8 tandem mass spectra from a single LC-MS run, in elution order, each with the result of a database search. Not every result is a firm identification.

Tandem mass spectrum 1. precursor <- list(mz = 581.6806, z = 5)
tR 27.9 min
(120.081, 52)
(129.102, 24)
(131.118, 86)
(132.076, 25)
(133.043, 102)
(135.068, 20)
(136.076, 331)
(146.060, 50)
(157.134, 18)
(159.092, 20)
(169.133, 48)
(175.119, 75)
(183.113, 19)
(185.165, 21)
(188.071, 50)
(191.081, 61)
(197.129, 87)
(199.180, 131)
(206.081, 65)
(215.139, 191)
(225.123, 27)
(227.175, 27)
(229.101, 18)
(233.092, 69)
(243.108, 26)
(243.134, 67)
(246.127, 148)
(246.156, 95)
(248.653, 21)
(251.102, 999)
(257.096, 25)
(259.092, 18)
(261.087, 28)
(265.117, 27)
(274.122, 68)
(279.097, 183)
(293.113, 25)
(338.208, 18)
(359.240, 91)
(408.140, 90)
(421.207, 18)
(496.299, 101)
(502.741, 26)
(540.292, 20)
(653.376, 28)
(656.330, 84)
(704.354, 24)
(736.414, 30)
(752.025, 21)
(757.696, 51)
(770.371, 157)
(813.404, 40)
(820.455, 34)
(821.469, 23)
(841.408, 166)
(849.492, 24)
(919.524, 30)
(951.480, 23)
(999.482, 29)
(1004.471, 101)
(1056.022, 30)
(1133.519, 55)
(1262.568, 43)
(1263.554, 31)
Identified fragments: 175.119: y(1) | 246.156: y(2) | 359.240: y(3) | 496.299: y(4) | 248.653: y(4)^2 | 656.330: y(5) | 770.371: y(6) | 841.408: y(7) | 421.207: y(7)^2 | 1004.471: y(8) | 502.741: y(8)^2 | 1133.519: y(9) | 1262.568: y(10) | 999.482: y(17)^2 | 1056.022: y(18)^2 | 704.354: y(18)^3 | 757.696: y(19)^3 | 279.097: b(2) | 408.140: b(3) | 261.087: b(2)-H2O | 813.404: b(14)-NH3^2 | 251.102: a(2) | 169.133: internal PV-CO | 197.129: internal PV | 199.180: internal LL-CO | 215.139: internal EL-CO | 225.123: internal EL-H2O | 227.175: internal LL | 243.134: internal EL | 246.127: internal LC(+57.02)-CO | 259.092: internal EE | 265.117: internal YE-CO | 274.122: internal LC(+57.02) | 293.113: internal YE | 133.043: C(cam) immonium | 136.076: Y immonium
What it could be:
1) DYELLC(+57.02)LD(-18.01)GTRKPVEEYANC(+57.02)HLAR (tentative)
2) DYELLC(+57.02)LDGT(-18.01)RKPVEEYANC(+57.02)HLAR (doubtful)

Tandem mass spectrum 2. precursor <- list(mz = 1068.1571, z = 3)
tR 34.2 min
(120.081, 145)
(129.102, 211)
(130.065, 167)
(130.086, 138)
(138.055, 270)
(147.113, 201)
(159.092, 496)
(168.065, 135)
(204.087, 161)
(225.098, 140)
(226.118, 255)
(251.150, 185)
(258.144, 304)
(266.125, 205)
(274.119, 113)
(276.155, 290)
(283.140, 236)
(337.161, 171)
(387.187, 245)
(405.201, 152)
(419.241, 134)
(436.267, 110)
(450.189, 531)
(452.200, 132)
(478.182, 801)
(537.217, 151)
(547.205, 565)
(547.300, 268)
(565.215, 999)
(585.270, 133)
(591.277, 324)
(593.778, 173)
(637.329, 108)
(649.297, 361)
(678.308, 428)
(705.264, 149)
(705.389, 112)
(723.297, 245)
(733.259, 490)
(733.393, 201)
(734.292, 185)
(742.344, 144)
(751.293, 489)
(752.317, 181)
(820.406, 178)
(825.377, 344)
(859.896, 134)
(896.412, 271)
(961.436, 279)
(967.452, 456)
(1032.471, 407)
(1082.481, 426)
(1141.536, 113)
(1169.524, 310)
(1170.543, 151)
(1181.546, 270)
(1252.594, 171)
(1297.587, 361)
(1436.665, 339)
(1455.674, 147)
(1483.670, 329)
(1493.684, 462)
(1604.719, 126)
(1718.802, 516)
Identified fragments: 147.113: y(1) | 276.155: y(2) | 405.201: y(3) | 591.277: y(4) | 678.308: y(5) | 825.377: y(6) | 896.412: y(7) | 967.452: y(8) | 1082.481: y(9) | 1181.546: y(10) | 1252.594: y(11) | 1436.665: y(13) | 1493.684: y(14) | 1718.802: y(16) | 859.896: y(16)^2 | 129.102: y(1)-H2O | 130.086: y(1)-NH3 | 258.144: y(2)-H2O | 387.187: y(3)-H2O | 1604.719: y(15)-NH3 | 478.182: b(4)-H2O | 565.215: b(5)-H2O | 751.293: b(6)-H2O | 961.436: b(8)-H2O | 1032.471: b(9)-H2O | 1169.524: b(10)-H2O | 585.270: b(10)-H2O^2 | 1297.587: b(24)-H2O^2 | 225.098: internal HS | 226.118: internal PQ | 274.119: internal SW | 283.140: internal PQG | 419.241: internal PIAH | 120.081: F immonium | 159.092: W immonium
What it could be:
1) DGWHSWPIAHQ(-17.03)WPQGPSAVDAAFSWEEK (leaning)
2) DGWHSWPIAHQWPQ(-17.03)GPSAVDAAFSWEEK (doubtful)

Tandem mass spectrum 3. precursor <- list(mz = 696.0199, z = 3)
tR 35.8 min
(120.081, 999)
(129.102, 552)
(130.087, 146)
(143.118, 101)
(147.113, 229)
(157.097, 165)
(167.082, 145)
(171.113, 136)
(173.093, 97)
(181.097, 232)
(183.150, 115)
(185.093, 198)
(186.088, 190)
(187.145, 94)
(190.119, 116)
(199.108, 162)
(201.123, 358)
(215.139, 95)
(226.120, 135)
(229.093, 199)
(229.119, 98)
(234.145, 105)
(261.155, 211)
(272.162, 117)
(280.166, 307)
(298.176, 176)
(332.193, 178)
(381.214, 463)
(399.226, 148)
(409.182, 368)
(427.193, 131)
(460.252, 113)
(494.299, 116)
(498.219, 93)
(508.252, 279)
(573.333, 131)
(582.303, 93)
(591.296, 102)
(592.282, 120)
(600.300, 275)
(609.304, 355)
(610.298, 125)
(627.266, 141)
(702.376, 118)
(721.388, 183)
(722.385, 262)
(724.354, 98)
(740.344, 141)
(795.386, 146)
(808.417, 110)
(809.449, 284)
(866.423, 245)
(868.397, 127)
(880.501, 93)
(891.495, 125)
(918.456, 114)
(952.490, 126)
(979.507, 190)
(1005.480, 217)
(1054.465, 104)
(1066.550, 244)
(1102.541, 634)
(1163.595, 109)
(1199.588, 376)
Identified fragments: 147.113: y(1) | 261.155: y(2) | 332.193: y(3) | 460.252: y(4) | 573.333: y(5) | 702.376: y(6) | 918.456: y(8) | 1005.480: y(9) | 1102.541: y(10) | 1199.588: y(11) | 600.300: y(11)^2 | 229.093: b(2) | 427.193: b(4) | 129.102: y(1)-H2O | 130.087: y(1)-NH3 | 591.296: y(11)-H2O^2 | 409.182: b(4)-H2O | 508.252: b(5)-H2O | 609.304: b(6)-H2O | 722.385: b(7)-H2O | 157.097: internal PS-CO | 167.082: internal PS-H2O | 171.113: internal PT-CO | 181.097: internal PT-H2O | 185.093: internal PS | 186.088: internal AN | 187.145: internal TL-CO | 199.108: internal PT | 201.123: internal TV | 215.139: internal TL | 280.166: internal PTV-H2O | 298.176: internal PTV | 399.226: internal PTVT | 498.219: internal PPSSE | 627.266: internal PPSSEE | 120.081: F immonium
What it could be:
1) (+43.01)-ANPTVTLFPPSSEELQANK (fairly confident)

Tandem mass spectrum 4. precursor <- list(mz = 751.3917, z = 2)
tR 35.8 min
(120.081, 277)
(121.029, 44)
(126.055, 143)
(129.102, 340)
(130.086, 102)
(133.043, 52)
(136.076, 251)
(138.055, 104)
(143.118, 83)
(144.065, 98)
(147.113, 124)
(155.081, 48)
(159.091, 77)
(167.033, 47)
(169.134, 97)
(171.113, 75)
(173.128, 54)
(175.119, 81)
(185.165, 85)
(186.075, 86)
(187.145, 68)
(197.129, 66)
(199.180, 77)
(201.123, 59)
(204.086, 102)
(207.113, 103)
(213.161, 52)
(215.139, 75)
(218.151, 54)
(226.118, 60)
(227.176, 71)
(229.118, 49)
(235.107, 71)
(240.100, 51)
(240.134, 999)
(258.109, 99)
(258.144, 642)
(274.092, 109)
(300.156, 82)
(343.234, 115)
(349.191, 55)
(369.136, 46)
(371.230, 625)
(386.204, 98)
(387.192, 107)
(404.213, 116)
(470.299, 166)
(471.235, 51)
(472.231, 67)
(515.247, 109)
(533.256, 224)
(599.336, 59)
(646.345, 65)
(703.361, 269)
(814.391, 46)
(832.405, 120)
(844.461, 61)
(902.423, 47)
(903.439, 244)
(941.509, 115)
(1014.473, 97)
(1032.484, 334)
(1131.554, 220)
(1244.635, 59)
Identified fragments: 147.113: y(1) | 404.213: y(3) | 533.256: y(4) | 646.345: y(5) | 703.361: y(6) | 832.405: y(7) | 903.439: y(8) | 1032.484: y(9) | 1131.554: y(10) | 1244.635: y(11) | 258.144: b(2) | 371.230: b(3) | 470.299: b(4) | 599.336: b(5) | 129.102: y(1)-H2O | 130.086: y(1)-NH3 | 386.204: y(3)-H2O | 387.192: y(3)-NH3 | 515.247: y(4)-H2O | 814.391: y(7)-H2O | 1014.473: y(9)-H2O | 240.134: b(2)-H2O | 343.234: a(3) | 143.118: internal GI-CO | 171.113: internal GI | 185.165: internal LV-CO | 199.180: internal LL-CO | 201.123: internal VE-CO | 213.161: internal LV | 227.176: internal LL | 229.118: internal VE | 240.100: internal EQ-H2O | 258.109: internal EQ | 300.156: internal VEA
What it could be:
1) (+43.01)-TLLVEAEGIEQEK (fairly confident)

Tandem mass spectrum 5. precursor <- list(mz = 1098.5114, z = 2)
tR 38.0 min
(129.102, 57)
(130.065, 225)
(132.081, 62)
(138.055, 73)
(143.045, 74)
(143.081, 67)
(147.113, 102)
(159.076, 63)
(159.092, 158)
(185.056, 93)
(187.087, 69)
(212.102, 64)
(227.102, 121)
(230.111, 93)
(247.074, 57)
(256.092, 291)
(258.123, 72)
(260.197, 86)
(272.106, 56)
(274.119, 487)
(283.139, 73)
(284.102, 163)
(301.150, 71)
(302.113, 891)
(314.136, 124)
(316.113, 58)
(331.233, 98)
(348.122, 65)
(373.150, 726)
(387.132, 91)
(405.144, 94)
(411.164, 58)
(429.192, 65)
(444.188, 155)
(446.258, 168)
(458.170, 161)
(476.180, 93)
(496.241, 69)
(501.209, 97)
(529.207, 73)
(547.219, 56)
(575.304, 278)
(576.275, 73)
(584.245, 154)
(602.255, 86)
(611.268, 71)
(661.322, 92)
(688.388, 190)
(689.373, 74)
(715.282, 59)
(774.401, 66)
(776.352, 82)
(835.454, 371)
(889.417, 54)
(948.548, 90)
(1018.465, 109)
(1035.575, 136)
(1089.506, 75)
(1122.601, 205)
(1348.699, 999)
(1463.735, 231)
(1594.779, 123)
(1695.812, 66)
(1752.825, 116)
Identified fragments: 147.113: y(1) | 260.197: y(2) | 331.233: y(3) | 446.258: y(4) | 575.304: y(5) | 688.388: y(6) | 835.454: y(7) | 948.548: y(8) | 1035.575: y(9) | 1122.601: y(10) | 1348.699: y(12) | 1463.735: y(13) | 1594.779: y(14) | 1695.812: y(15) | 1752.825: y(16) | 302.113: b(2) | 373.150: b(3) | 444.188: b(4) | 501.209: b(5) | 602.255: b(6) | 129.102: y(1)-H2O | 284.102: b(2)-H2O | 584.245: b(6)-H2O | 715.282: b(7)-H2O | 274.119: a(2) | 1089.506: precursor-H2O^2 | 143.081: internal AA | 159.076: internal GT | 212.102: internal AGT-H2O | 227.102: internal PE | 230.111: internal AGT | 247.074: internal MD | 258.123: internal WA | 301.150: internal AAGT | 314.136: internal PES | 316.113: internal EDA | 348.122: internal TMD | 405.144: internal GTMD | 661.322: internal PESSIF | 159.092: W immonium
What it could be:
1) DWAAGTMDPESSIFIEDAIK (confident)

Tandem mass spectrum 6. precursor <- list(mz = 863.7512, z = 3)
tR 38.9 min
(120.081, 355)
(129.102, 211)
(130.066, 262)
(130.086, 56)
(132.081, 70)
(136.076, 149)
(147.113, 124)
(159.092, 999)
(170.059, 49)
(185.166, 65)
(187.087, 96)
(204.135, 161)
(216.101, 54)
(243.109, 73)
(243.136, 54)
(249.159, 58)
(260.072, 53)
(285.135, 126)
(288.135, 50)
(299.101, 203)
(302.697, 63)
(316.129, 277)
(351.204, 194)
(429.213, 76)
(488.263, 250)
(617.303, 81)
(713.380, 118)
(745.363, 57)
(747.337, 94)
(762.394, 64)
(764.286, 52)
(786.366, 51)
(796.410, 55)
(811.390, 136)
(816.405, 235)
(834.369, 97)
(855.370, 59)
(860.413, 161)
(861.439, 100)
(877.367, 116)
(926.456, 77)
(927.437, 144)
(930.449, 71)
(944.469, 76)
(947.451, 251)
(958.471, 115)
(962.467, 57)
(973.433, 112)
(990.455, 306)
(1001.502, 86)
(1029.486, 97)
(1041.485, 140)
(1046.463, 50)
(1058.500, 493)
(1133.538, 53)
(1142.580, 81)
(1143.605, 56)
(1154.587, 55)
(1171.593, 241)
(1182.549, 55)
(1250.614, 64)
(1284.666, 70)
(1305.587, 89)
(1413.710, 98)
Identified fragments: 147.113: y(1) | 204.135: y(2) | 351.204: y(3) | 488.263: y(4) | 617.303: y(5) | 745.363: y(6) | 816.405: y(7) | 944.469: y(8) | 1058.500: y(9) | 1171.593: y(10) | 1284.666: y(11) | 1413.710: y(12) | 764.286: b(7) | 877.367: b(8) | 990.455: b(9) | 1305.587: b(11) | 129.102: y(1)-H2O | 130.086: y(1)-NH3 | 926.456: y(8)-H2O | 927.437: y(8)-NH3 | 1041.485: y(9)-NH3 | 260.072: b(2)-H2O | 316.129: b(6)-H2O^2 | 973.433: b(9)-NH3 | 962.467: a(9) | 243.109: internal NQ | 243.136: internal EL | 285.135: internal HF | 429.213: internal IWE | 120.081: F immonium | 159.092: W immonium
What it could be:
1) (+43.01)-SM(+15.99)GGKEDLIWELLNQAQEHFGK (fairly confident)

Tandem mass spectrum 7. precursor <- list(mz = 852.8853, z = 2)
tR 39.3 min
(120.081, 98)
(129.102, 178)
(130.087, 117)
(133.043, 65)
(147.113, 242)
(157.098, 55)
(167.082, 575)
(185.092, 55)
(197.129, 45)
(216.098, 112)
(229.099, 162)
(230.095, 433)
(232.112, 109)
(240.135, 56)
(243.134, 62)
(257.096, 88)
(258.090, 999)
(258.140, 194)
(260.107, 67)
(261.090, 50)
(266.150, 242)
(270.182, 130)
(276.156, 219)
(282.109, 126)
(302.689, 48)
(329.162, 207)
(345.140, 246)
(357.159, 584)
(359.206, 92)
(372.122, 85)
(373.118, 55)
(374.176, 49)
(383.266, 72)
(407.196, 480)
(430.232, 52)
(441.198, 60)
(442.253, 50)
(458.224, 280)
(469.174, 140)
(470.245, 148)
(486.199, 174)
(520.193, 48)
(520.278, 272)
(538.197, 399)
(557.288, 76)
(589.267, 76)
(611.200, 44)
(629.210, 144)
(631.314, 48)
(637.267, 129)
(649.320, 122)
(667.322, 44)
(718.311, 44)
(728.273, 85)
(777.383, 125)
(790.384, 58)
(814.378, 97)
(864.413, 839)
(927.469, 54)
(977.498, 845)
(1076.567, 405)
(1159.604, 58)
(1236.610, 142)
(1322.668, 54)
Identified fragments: 147.113: y(1) | 276.156: y(2) | 407.196: y(3) | 520.278: y(4) | 649.320: y(5) | 777.383: y(6) | 864.413: y(7) | 977.498: y(8) | 1076.567: y(9) | 1236.610: y(10) | 667.322: y(11)^2 | 257.096: b(2) | 372.122: b(3) | 469.174: b(4) | 629.210: b(5) | 728.273: b(6) | 129.102: y(1)-H2O | 130.087: y(1)-NH3 | 631.314: y(5)-H2O | 611.200: b(5)-H2O | 229.099: a(2) | 216.098: internal SQ | 230.095: internal PC(+57.02)-CO | 232.112: internal C(+57.02)V-CO | 243.134: internal EI | 258.090: internal PC(+57.02) | 260.107: internal C(+57.02)V | 261.090: internal ME | 345.140: internal SQE | 357.159: internal PC(+57.02)V | 373.118: internal DPC(+57.02) | 374.176: internal EIM | 458.224: internal ISQE | 470.245: internal PC(+57.02)VI | 486.199: internal LDPC(+57.02) | 133.043: C(cam) immonium
What it could be:
1) C(+39.99)LDPC(+57.02)VISQEIMEK (leaning)

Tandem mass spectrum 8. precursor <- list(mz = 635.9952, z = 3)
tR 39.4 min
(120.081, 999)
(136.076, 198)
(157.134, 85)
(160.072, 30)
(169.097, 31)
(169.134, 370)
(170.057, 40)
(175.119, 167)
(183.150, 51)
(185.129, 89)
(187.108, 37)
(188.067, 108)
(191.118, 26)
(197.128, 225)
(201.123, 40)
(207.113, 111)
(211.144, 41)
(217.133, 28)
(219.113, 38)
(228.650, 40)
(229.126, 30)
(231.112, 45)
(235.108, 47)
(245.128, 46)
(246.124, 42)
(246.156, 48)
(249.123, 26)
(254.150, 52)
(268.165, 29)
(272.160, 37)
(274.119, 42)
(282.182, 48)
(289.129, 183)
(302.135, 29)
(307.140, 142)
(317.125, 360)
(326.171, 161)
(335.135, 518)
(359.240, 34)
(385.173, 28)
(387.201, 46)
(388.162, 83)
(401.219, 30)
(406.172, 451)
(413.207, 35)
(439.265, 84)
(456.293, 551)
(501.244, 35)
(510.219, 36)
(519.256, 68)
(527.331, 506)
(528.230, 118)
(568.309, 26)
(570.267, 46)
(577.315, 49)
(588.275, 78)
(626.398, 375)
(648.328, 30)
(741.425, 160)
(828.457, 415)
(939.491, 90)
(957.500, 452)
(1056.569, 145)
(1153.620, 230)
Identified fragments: 175.119: y(1) | 246.156: y(2) | 359.240: y(3) | 456.293: y(4) | 228.650: y(4)^2 | 527.331: y(5) | 626.398: y(6) | 741.425: y(7) | 828.457: y(8) | 957.500: y(9) | 1056.569: y(10) | 1153.620: y(11) | 577.315: y(11)^2 | 188.067: b(2) | 335.135: b(3) | 406.172: b(4) | 519.256: b(5) | 229.126: y(2)-NH3 | 439.265: y(4)-NH3 | 939.491: y(9)-H2O | 568.309: y(11)-H2O^2 | 170.057: b(2)-H2O | 317.125: b(3)-H2O | 388.162: b(4)-H2O | 501.244: b(5)-H2O | 588.275: b(6)-H2O | 160.072: a(2) | 307.140: a(3) | 157.134: internal AL-CO | 169.097: internal AP | 169.134: internal PV-CO | 183.150: internal PI-CO | 185.129: internal AL | 191.118: internal FA-CO | 197.128: internal PV | 201.123: internal LS | 207.113: internal SF-CO | 211.144: internal PI | 217.133: internal FP-CO | 219.113: internal FA | 235.108: internal SF | 245.128: internal FP | 254.150: internal ALS-H2O | 268.165: internal VAP | 272.160: internal ALS | 282.182: internal API | 302.135: internal SDV | 326.171: internal PVE | 528.230: internal PVESD | 120.081: F immonium
What it could be:
1) (+43.01)-GSFALSFPVESDVAPIAR (fairly confident)

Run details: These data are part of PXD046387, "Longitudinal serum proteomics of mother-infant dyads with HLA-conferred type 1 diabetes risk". This one is from Homo sapiens. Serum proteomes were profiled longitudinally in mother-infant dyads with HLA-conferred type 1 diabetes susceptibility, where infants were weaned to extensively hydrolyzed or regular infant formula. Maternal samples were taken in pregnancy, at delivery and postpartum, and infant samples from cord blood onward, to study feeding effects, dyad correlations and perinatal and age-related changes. Experimental condition: material: serum; clinical group: HLA-conferred type 1 diabetes risk; time: time of delivery. Proteolysis: trypsin. Acquisition: HCD on Q Exactive HF.